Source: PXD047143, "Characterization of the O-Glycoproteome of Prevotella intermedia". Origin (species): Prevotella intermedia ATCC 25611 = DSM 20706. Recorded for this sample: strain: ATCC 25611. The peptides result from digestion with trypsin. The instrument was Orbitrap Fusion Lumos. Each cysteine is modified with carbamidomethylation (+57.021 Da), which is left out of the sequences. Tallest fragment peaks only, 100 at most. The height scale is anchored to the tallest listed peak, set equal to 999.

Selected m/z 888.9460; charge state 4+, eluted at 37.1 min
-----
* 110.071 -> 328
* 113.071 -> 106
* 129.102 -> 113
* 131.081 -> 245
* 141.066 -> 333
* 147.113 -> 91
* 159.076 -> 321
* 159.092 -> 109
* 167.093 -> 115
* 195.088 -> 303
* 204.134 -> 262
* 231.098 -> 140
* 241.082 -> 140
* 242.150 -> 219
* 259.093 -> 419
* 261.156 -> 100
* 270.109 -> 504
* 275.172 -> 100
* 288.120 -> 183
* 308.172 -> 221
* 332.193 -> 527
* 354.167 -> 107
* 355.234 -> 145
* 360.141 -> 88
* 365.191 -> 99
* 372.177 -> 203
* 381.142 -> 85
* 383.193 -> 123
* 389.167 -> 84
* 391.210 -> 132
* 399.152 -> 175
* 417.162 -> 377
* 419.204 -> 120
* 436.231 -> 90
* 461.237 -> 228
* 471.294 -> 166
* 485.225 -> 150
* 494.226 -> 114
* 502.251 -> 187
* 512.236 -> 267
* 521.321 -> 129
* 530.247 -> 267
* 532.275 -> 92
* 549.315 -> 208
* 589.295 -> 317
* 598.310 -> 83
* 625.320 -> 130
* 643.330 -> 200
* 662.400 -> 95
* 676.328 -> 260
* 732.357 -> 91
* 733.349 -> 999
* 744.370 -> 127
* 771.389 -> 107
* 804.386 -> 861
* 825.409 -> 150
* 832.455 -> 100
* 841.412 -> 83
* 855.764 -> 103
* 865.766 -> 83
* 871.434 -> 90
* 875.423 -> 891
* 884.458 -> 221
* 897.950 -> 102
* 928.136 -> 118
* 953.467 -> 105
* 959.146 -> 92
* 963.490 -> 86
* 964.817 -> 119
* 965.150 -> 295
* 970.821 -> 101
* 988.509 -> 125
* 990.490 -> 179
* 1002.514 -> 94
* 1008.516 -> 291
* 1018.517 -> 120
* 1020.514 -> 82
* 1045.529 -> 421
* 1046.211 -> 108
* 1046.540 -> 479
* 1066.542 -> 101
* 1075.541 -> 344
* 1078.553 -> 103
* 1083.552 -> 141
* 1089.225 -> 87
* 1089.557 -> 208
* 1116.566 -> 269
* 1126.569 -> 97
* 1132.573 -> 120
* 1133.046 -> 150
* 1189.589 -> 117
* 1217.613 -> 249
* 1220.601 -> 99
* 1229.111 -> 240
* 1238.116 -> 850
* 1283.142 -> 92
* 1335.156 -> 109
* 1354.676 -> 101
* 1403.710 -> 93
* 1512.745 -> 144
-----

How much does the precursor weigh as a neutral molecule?
The neutral mass is 3551.755 Da, from (m/z − 1.00728) × 4.

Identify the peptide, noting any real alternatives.
GTEELLQIGHPLDGLTQTHGTHTAGIAAGSGAEGAGK
Match probability: 0.99

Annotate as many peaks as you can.
110.07: H immonium, 129.10: y1-H2O, 131.08: a2, 141.07: b2-H2O, 147.11: y1, 159.08: b2, 167.09: internal-GH-CO, 195.09: internal-GH, 204.13: y2, 231.10: internal-TE, 241.08: internal-EE-H2O, 242.15: internal-LQ, 259.09: internal-EE, 270.11: b3-H2O, 275.17: y3, 288.12: b3, 308.17: internal-IGH, 332.19: y4, 354.17: internal-EEL-H2O, 355.23: internal-LLQ, 360.14: internal-TEE, 372.18: internal-EEL, 383.19: internal-PLDG, 389.17: a4, 399.15: b4-H2O, 417.16: b4, 436.23: internal-QIGH, 461.24: y5, 502.25: a5, 512.24: b5-H2O, 530.25: b5, 532.28: y6, 589.30: y7, 625.32: b6-H2O, 643.33: b6, 676.33: y8, 733.35: y9, 771.39: b7, 804.39: y10, 825.41: y19(2+), 855.76: b25(3+), 871.43: y28(3+), 875.42: y11, 928.14: y30(3+), 970.82: y31(3+), 988.51: y12, 990.49: y22(2+), 1008.52: y32(3+), 1045.53: y13, 1046.21: y33(3+), 1046.54: y13 isotope, 1075.54: y24(2+), 1078.55: b10, 1089.23: y34(3+), 1089.56: y34(3+) isotope, 1116.57: y14, 1133.05: y25(2+), 1189.59: y26(2+), 1217.61: y15, 1229.11: y27-H2O(2+), 1238.12: y27(2+), 1283.14: b25(2+), 1335.16: y29(2+), 1354.68: y16, 1403.71: b13, 1512.75: y18
Likely interfering peptide: NLHLNFQSATHAEIEEPYTPINK/3 at m/z 889.44, with 261.16: y2, 365.19: b3, 471.29: y4, 832.46: y7, 1126.57: b10